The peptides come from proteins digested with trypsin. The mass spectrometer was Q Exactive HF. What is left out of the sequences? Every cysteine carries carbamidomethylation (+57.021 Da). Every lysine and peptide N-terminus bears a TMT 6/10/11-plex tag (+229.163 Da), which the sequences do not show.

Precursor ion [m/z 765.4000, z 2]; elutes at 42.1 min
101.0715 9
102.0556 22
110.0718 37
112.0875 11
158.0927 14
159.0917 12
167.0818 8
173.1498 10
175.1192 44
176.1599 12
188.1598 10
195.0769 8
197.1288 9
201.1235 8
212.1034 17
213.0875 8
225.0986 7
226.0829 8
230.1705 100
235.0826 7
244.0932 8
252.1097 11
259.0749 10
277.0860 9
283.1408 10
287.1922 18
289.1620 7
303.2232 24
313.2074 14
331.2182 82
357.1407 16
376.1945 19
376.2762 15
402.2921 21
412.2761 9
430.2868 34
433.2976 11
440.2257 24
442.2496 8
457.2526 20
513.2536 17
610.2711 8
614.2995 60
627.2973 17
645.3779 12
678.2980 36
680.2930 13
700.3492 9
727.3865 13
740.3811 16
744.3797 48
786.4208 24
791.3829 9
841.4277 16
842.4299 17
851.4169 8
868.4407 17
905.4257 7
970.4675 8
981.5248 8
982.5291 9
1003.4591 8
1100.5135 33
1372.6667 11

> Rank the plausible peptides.
#1 TVPGSDWTPNAR (99%)

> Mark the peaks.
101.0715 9 ?
102.0556 22 ?
110.0718 37 ?
112.0875 11 immonium R-NH3
158.0927 14 y1-NH3
159.0917 12 immonium W
167.0818 8 ?
173.1498 10 ?
175.1192 44 y1
176.1599 12 ?
188.1598 10 ?
195.0769 8 ?
197.1288 9 ?
201.1235 8 ?
212.1034 17 ?
213.0875 8 ?
225.0986 7 ?
226.0829 8 ?
230.1705 100 tag ion
235.0826 7 ?
244.0932 8 ?
252.1097 11 ?
259.0749 10 ?
277.0860 9 ?
283.1408 10 internal-PNA
287.1922 18 ?
289.1620 7 ?
303.2232 24 a1
313.2074 14 ?
331.2182 82 b1
357.1407 16 internal-PGSD
376.1945 19 ?
376.2762 15 ?
402.2921 21 a2
412.2761 9 b2-H2O
430.2868 34 b2
433.2976 11 ?
440.2257 24 y4-NH3
442.2496 8 ?
457.2526 20 y4
513.2536 17 ?
610.2711 8 ?
614.2995 60 ?
627.2973 17 ?
645.3779 12 ?
678.2980 36 ?
680.2930 13 ?
700.3492 9 ?
727.3865 13 ?
740.3811 16 ?
744.3797 48 y6
786.4208 24 b6
791.3829 9 ?
841.4277 16 ?
842.4299 17 ?
851.4169 8 ?
868.4407 17 ?
905.4257 7 ?
970.4675 8 ?
981.5248 8 ?
982.5291 9 ?
1003.4591 8 y9
1100.5135 33 y10
1372.6667 11 ?
Looks chimeric with: M[Oxidation]EGDLNEM[Oxidation]EIQLNHSNR (3+), giving y2 289.1620, y3 376.1945, y4 513.2536, y5 627.2973, b4 678.2980, y6 740.3811, b5 791.3829, y7 868.4407, b6 905.4257, y8 981.5248